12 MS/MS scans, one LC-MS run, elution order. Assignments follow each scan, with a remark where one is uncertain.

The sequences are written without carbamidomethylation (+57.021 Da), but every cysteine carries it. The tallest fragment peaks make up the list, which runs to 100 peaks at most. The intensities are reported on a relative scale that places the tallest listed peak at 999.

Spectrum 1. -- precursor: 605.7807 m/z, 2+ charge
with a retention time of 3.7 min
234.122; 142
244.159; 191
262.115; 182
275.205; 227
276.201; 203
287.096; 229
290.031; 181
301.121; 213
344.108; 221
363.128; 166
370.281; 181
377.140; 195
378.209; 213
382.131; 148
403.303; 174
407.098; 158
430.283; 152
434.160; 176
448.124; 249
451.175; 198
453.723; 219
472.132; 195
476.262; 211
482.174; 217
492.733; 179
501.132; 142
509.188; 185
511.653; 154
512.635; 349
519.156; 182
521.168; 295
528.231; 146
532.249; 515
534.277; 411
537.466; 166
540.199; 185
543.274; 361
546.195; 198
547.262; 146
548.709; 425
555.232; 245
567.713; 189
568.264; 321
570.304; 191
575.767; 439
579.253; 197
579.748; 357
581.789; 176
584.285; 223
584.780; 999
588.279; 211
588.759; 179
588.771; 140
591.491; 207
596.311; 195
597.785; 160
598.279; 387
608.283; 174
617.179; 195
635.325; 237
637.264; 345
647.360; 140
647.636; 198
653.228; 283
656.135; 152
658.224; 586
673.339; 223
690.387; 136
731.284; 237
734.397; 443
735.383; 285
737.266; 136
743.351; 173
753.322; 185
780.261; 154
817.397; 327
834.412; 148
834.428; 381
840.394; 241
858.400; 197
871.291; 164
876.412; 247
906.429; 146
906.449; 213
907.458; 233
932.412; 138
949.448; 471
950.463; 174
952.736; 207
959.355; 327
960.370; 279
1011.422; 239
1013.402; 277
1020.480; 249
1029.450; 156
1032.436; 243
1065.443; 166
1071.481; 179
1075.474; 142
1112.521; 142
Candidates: no confident match

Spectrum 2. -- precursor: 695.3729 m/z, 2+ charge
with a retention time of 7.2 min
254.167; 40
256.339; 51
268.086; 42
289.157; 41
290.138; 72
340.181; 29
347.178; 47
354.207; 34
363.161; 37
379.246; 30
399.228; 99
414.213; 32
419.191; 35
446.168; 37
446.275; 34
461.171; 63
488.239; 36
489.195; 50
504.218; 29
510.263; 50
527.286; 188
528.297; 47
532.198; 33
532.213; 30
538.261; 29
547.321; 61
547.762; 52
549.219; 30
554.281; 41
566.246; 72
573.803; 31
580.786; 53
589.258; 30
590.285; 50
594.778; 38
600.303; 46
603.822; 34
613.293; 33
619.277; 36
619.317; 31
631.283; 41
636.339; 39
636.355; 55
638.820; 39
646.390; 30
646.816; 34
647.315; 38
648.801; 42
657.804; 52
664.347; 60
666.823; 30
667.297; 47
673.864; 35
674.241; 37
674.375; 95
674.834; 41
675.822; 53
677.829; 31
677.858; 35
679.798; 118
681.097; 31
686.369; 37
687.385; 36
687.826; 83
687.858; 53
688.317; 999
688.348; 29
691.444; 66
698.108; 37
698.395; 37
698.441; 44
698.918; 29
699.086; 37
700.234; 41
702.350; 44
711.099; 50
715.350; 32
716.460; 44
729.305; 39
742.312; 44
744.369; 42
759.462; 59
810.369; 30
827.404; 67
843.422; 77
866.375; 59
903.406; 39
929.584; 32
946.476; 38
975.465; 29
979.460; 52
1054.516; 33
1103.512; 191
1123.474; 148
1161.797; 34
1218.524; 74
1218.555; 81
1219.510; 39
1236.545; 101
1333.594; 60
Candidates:
  GKDCAVIVTQK[Carbamyl]K (doubtful, 20%)
  GKDCAVIVTQKK[Carbamyl] (doubtful, 20%)
These differ only in where the modification sits.
Ion assignments (top candidate):
  446.275 y3
  532.213 b5
  547.321 y4
  631.283 b6
  646.390 y5
  686.369 p-18(2+)
  744.369 b7
  759.462 y6
  929.584 y8
  1054.516 b10-18

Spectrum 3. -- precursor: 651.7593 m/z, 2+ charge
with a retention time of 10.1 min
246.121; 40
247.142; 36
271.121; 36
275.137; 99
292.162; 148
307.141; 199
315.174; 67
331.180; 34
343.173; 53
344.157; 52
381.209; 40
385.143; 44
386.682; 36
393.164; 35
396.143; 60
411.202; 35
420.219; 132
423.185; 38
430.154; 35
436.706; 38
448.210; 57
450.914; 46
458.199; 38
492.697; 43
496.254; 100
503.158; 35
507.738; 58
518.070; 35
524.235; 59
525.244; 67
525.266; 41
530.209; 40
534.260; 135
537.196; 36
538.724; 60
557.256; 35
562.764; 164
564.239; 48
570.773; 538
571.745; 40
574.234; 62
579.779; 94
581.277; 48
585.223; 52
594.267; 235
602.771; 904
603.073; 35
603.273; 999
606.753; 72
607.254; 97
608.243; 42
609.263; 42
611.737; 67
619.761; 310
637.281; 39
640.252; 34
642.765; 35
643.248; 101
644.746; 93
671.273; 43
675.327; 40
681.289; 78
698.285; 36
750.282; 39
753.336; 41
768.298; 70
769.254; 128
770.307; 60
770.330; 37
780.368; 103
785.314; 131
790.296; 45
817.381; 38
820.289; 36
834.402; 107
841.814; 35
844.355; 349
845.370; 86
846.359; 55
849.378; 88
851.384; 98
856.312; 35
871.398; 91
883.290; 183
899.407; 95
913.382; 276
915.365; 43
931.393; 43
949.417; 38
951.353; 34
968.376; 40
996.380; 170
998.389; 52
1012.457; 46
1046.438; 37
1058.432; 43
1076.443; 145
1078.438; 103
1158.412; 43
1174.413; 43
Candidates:
  KYS[Phospho]YM[Oxidation]NICK (confident, 99%)
Modifications: phosphorylation on S3 and oxidation on M5
Calculated monoisotopic mass: 1301.5185 Da
Residues the ladder does not order: C8-K9
Ion assignments:
  275.137 b2-17
  292.162 b2
  307.141 y2
  393.164 b6-98(2+)
  420.219 y3
  524.235 b4-98
  534.260 y4
  538.724 y8-98(2+)
  602.771 p-98(2+)
  603.273 p-98(2+) iso1
  619.761 p-64(2+)
  642.765 p-18(2+)
  643.248 p-17(2+)
  671.273 b5-98
  681.289 y5
  769.254 b5
  785.314 b6-98
  844.355 y6
  883.290 b6
  913.382 y7-98
  968.376 a7
  996.380 b7
  1058.432 b8-98
  1076.443 y8-98
  1174.413 y8

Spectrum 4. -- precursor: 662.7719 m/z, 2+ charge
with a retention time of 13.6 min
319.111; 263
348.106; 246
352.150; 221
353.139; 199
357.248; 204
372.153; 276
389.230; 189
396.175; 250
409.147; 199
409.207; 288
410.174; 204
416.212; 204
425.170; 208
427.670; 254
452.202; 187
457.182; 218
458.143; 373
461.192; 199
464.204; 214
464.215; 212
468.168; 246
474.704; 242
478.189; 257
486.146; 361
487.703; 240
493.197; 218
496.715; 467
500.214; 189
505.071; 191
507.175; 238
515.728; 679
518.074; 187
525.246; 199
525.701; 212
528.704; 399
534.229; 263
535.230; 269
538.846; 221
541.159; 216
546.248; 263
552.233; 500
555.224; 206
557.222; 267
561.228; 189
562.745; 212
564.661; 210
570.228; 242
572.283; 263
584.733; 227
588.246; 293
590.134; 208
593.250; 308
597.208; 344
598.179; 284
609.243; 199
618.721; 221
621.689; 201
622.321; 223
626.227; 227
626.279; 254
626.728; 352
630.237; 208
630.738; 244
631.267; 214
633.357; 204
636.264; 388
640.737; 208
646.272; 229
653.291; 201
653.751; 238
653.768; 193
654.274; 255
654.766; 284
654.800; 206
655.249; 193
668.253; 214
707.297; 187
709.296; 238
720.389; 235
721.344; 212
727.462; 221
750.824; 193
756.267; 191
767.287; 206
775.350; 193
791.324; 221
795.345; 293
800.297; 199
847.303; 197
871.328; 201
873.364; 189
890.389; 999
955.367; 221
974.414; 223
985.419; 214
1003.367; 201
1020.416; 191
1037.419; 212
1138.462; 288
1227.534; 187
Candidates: unidentified

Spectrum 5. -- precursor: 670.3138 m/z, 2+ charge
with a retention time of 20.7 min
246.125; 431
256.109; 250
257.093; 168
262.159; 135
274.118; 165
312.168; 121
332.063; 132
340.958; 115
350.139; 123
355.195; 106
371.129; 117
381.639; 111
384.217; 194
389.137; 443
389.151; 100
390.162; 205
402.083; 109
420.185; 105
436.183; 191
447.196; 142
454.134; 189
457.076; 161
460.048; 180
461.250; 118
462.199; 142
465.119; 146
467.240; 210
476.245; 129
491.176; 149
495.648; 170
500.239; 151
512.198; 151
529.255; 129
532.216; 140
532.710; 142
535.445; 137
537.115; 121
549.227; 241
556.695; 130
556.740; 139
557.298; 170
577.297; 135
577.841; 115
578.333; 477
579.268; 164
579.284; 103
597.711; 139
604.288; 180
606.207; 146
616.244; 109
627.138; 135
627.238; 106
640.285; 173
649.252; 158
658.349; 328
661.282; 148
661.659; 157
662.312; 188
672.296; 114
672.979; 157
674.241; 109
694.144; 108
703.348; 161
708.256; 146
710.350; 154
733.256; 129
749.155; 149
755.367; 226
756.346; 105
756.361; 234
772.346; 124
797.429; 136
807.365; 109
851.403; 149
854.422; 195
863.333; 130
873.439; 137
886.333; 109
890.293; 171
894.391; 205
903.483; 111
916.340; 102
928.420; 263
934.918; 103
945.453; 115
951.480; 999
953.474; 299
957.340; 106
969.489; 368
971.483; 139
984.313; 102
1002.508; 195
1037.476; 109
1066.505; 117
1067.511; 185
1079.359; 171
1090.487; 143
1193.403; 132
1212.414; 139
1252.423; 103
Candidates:
  CLDPVD[Dehydrated]TPSPTR (fairly confident, 85%)
Modifications: dehydration on D6
Calculated monoisotopic mass: 1338.6238 Da
Residues the ladder does not order: C1-L2, P8-R12
Ion assignments:
  246.125 a2
  256.109 b2-18
  274.118 b2
  371.129 b3-18
  389.151 b3
  467.240 y9-18(2+)
  476.245 y9(2+)
  557.298 y5
  658.349 y6
  755.367 y7
  854.422 y8
  951.480 y9
  1066.505 y10

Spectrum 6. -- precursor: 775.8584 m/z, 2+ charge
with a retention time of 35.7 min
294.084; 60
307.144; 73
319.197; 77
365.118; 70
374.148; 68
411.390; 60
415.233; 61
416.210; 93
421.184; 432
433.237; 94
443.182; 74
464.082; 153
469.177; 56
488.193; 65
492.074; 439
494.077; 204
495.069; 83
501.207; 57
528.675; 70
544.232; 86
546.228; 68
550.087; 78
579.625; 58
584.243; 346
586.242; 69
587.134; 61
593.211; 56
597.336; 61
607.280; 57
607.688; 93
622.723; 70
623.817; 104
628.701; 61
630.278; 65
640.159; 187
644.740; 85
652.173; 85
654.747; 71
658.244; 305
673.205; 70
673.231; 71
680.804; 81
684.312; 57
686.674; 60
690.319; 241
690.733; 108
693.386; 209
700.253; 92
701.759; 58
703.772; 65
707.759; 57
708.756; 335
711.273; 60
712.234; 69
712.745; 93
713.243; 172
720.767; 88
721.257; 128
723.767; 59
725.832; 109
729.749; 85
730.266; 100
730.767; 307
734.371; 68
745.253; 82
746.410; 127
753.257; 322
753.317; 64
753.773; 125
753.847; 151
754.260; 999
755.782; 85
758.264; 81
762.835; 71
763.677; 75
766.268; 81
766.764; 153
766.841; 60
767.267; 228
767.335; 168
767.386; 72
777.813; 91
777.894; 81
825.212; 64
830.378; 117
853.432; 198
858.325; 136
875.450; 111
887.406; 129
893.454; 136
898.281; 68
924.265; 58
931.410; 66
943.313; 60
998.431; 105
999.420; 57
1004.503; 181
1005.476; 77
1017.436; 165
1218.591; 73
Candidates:
  TACN[Ammonia-loss]VEEAFINTAK (doubtful, 30%)
Ion assignments:
  319.197 y3
  415.233 y4-18
  416.210 y4-17
  433.237 y4
  658.244 b6
  680.804 y12-18(2+)
  693.386 y6
  746.410 y7-18
  767.335 p-17(2+)
  858.325 b8
  875.450 y8-18
  1004.503 y9-18
  1005.476 y9-17
  1218.591 y11

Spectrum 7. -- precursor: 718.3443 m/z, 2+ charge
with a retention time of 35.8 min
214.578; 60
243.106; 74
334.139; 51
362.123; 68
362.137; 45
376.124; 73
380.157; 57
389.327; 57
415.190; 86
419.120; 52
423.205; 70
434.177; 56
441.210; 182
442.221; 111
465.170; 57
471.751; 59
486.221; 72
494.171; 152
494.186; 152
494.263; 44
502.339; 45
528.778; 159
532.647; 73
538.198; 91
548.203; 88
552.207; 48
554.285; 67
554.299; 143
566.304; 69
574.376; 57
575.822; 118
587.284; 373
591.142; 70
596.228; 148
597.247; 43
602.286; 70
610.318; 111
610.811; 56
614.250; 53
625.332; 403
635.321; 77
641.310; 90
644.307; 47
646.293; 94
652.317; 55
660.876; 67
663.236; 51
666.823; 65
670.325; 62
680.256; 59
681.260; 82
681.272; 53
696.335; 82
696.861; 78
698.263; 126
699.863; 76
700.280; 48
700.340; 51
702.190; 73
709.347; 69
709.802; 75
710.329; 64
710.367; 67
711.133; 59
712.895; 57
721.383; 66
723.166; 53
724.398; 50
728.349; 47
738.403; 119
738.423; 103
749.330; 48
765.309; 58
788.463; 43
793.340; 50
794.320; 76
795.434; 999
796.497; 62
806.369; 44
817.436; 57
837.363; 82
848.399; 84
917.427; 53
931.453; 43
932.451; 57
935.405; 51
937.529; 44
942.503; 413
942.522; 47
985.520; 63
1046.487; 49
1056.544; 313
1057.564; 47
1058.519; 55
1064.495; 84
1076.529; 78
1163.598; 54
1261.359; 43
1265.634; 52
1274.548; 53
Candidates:
  DTYNFGIALEHR (confident, 99%)
Modifications: none
Calculated monoisotopic mass: 1434.6892 Da
Residues the ladder does not order: D1-T2, E10-R12
Ion assignments:
  362.137 b3-18
  423.205 y3-18
  441.210 y3
  471.751 y8(2+)
  494.186 b4
  528.778 y9(2+)
  554.299 y4
  610.318 y10(2+)
  625.332 y5
  652.317 y11-17(2+)
  680.256 b6-18
  681.260 b6-17
  698.263 b6
  709.347 p-18(2+)
  721.383 y6-17
  738.423 y6
  793.340 b7-18
  794.320 b7-17
  795.434 y7
  942.522 y8
  1056.544 y9

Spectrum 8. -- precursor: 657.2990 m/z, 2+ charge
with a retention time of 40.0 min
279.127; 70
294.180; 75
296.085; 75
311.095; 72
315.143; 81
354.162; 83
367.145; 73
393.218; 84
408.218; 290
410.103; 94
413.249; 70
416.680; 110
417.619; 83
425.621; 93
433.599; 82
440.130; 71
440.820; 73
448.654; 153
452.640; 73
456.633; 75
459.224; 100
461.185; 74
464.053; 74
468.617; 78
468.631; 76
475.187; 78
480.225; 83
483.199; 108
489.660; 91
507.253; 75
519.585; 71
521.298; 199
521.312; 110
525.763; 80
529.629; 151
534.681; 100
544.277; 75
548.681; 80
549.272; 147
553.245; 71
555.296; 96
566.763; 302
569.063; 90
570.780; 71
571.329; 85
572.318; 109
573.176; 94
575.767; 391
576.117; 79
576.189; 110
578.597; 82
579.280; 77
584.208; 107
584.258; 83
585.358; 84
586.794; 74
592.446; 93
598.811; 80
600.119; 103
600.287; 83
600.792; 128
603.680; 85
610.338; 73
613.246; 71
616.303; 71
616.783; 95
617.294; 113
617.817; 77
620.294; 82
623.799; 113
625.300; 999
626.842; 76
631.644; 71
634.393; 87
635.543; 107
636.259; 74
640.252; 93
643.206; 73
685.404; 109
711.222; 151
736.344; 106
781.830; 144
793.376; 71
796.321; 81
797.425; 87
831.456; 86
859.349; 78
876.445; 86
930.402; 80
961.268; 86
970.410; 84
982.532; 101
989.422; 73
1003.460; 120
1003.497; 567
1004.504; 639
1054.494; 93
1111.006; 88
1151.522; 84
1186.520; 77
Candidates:
  YM[Oxidation]EEE[Dehydrated]ILGFGK (doubtful, 15%)
  YM[Oxidation]E[Dehydrated]EEILGFGK (doubtful, 15%)
  YM[Oxidation]EE[Dehydrated]EILGFGK (doubtful, 15%)
These differ only in where the modification sits.
Ion assignments (top candidate):
  408.218 y4
  521.312 y5
  566.763 y10-18(2+)
  575.767 y10(2+)
  625.300 p-64(2+)
  634.393 y6
  1003.497 y9
  1004.504 y9 iso1

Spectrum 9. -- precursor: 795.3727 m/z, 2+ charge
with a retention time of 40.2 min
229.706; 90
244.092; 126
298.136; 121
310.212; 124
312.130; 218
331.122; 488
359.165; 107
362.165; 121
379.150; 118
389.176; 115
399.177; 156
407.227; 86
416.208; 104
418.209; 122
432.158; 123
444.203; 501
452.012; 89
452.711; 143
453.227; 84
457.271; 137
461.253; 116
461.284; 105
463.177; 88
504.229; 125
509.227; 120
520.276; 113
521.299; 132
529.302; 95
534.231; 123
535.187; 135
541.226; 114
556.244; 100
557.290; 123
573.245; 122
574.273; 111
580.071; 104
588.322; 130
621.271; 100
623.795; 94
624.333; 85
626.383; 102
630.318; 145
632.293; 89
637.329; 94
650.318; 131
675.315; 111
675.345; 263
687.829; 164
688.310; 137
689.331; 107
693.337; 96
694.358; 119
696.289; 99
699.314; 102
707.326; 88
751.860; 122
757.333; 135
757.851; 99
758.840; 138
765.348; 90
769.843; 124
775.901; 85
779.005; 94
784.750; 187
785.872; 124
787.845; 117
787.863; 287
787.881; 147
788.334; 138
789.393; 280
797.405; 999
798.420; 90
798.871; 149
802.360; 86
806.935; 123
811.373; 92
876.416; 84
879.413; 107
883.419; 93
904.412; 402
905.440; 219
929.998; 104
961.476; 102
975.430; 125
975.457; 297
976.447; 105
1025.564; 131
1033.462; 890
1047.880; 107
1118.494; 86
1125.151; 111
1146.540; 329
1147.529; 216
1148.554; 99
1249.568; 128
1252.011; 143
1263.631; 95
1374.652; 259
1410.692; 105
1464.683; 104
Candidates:
  SQDLLEDNSHLYR (confident, 99%)
Modifications: none
Calculated monoisotopic mass: 1588.7481 Da
Residues the ladder does not order: H10-R13
Ion assignments:
  331.122 b3
  416.208 a4
  444.203 b4
  452.711 y7(2+)
  557.290 b5
  588.322 y4
  630.318 y10(2+)
  675.345 y5
  687.829 y11(2+)
  699.314 b12-18(2+)
  751.860 y12(2+)
  789.393 y6
  904.412 y7
  1033.462 y8
  1146.540 y9
  1374.652 y11

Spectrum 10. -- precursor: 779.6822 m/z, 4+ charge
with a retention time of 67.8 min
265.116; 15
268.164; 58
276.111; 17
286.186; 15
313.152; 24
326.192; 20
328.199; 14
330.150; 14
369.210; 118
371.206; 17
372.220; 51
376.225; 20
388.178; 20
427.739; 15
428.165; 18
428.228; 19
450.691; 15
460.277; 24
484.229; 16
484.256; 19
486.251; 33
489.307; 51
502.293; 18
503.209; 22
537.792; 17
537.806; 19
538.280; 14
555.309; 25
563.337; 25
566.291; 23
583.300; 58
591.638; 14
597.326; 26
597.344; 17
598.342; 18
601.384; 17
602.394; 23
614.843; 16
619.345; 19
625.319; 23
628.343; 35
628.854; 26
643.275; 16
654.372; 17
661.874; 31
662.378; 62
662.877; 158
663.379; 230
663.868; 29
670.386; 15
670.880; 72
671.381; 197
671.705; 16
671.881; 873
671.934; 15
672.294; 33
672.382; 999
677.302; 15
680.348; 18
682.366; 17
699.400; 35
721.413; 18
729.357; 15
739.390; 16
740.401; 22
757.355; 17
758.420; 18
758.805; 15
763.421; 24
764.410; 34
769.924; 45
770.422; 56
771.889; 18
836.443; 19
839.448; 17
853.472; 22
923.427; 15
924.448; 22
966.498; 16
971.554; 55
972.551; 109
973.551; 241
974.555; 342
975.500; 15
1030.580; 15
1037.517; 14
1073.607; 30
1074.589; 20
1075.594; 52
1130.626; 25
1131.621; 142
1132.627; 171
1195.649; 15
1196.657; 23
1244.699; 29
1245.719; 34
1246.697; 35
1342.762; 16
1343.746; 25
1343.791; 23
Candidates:
  VLLPVWEAEGLGLRVGAAGSPGTGSGPLRAAR as its M+1 isotope (doubtful, 30%)
  DLEKPFLLPVEGVFSVPGRGTVVTGTLER as its M+3 isotope (doubtful, 10%)
  NIRPAGPGDLGGLKPYDRLLQVNHVRTR as its M+3 isotope (doubtful, 5%)
The fragments do not clearly separate these candidates.
Ion assignments (top candidate):
  1030.580 y23-18(2+)
  1130.626 y25-18(2+)
  1195.649 y26-17(2+)
  1246.697 b12-18

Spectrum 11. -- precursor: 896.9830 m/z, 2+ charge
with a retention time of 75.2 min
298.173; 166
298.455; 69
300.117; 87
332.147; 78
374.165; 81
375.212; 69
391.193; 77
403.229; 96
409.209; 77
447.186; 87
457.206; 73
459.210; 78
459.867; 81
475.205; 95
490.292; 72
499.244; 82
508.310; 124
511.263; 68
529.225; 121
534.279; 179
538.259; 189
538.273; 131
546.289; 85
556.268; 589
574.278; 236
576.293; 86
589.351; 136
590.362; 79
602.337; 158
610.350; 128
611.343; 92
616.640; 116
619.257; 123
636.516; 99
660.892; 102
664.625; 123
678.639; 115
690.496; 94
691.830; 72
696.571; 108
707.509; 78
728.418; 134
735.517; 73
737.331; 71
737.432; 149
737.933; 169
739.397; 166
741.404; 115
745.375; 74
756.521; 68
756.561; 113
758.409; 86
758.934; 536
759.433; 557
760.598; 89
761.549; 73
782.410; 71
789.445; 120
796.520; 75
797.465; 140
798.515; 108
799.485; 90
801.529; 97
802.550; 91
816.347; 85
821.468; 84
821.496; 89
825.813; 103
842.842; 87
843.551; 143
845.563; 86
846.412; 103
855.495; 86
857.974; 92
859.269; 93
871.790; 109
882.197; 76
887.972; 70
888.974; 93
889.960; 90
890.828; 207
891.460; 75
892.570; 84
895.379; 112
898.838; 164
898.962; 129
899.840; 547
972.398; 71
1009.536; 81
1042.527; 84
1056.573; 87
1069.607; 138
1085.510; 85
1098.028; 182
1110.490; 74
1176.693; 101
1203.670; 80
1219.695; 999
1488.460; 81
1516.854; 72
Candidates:
  EFPTVPLVKLGSSFTK[Carbamyl] (doubtful, 20%)
  EFPTVPLVK[Carbamyl]LGSSFTK (doubtful, 15%)
These differ only in where the modification sits.
Ion assignments (top candidate):
  298.173 int(PTV)
  374.165 b3
  457.206 b4-18
  475.205 b4
  508.310 int(PTVPL)
  546.289 a5
  556.268 b5-18
  574.278 b5
  610.350 y11(2+)
  758.934 y14(2+)
  759.433 y14(2+) iso1
  782.410 y7
  887.972 p-18(2+)
  1219.695 y11
  1516.854 y14

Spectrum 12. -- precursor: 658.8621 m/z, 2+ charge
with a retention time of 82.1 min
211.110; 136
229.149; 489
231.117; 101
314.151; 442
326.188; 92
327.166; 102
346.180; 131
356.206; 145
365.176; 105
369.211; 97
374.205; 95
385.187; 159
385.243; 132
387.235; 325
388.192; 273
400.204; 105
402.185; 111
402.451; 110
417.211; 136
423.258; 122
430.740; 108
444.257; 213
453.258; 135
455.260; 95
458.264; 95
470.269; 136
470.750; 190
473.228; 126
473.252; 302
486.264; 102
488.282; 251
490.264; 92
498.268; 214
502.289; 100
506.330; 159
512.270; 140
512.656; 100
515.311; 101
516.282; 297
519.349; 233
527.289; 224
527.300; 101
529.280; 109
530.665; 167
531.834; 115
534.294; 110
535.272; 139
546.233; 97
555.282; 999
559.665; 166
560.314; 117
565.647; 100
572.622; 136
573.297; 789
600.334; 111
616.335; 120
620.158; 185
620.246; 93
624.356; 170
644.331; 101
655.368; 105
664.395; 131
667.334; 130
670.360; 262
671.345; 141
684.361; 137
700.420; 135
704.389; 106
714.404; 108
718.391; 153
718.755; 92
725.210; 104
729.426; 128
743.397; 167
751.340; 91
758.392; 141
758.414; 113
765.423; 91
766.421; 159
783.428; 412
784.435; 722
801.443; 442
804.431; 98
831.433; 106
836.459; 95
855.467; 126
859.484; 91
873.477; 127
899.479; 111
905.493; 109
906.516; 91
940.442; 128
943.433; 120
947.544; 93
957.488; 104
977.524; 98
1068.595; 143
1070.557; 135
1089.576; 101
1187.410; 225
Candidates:
  VMTIAPGLFGTPL (leaning, 80%)
Ion assignments:
  229.149 y2
  231.117 b2
  314.151 b3-18
  369.211 y4-18
  498.268 b5-18
  516.282 b5
  534.294 y5
  670.360 b7
  704.389 y7
  765.423 b8-18
  783.428 b8
  801.443 y8
  1068.595 y11-18
  1070.557 b11-18

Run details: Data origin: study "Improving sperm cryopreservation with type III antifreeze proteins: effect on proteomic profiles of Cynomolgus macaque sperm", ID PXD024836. Enzymatic digestion was performed using trypsin. Instrument = timsTOF Pro.